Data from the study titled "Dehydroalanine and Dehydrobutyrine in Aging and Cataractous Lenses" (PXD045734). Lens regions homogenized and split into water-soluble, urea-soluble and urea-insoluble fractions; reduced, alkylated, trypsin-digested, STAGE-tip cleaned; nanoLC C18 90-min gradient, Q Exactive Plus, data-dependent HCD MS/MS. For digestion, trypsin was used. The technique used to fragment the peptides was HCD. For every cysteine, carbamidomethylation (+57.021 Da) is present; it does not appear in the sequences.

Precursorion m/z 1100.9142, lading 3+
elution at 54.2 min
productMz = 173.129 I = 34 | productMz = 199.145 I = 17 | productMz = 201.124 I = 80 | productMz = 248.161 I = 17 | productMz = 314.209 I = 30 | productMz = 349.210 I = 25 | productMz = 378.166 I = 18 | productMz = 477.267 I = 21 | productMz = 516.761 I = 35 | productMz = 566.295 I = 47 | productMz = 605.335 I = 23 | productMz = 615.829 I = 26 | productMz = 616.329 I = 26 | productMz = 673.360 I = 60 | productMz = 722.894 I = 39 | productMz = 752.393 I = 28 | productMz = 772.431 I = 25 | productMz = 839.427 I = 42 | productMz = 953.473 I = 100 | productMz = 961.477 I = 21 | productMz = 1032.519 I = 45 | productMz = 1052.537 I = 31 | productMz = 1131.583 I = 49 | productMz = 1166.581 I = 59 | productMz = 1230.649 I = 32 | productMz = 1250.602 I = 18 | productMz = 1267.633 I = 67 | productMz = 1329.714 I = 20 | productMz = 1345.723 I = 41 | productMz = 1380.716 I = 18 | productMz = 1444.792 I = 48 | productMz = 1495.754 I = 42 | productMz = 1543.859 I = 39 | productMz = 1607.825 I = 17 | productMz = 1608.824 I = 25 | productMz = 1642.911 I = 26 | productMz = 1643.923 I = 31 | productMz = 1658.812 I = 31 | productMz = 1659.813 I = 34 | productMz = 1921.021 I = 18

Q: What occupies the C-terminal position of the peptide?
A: The residue is lysine (K).

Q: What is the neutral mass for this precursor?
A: The expression (m/z − 1.00728) × 3 evaluates to 3299.721 Da.

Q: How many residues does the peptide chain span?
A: The peptide has 30 residues.

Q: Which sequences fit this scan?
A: SLIPSYIRDSAAAVVVYDITNVNSFQQTTK
P(correct): 0.99

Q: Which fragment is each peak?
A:
173.129,a2
199.145,int VV
201.124,b2
248.161,y2
314.209,b3
349.210,y3
378.166,int VYD
477.267,y4
605.335,y5
673.360,b13 2+
722.894,b14 2+
752.393,y6
772.431,b15 2+
839.427,y7
953.473,y8
1052.537,y9
1166.581,y10
1250.602,y11-NH3
1267.633,y11
1345.723,b13
1380.716,y12
1444.792,b14
1495.754,y13
1543.859,b15
1642.911,b16
1643.923,b16 M+1
1658.812,y14
1659.813,y14 M+1
1921.021,b18

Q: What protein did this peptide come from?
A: Isoform 4 of Ras-related protein Rab-6A (RAB6A, P20340-4), residues 44 to 73.

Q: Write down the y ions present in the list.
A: y2, y3, y4, y5, y6, y7, y8, y9, y10, y11, y12, y13 and y14.

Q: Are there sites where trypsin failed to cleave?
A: Cleavage did not occur after R8; the total is 1.

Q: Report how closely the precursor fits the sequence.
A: The computed m/z is 1100.9085; the error is therefore +5.1 ppm.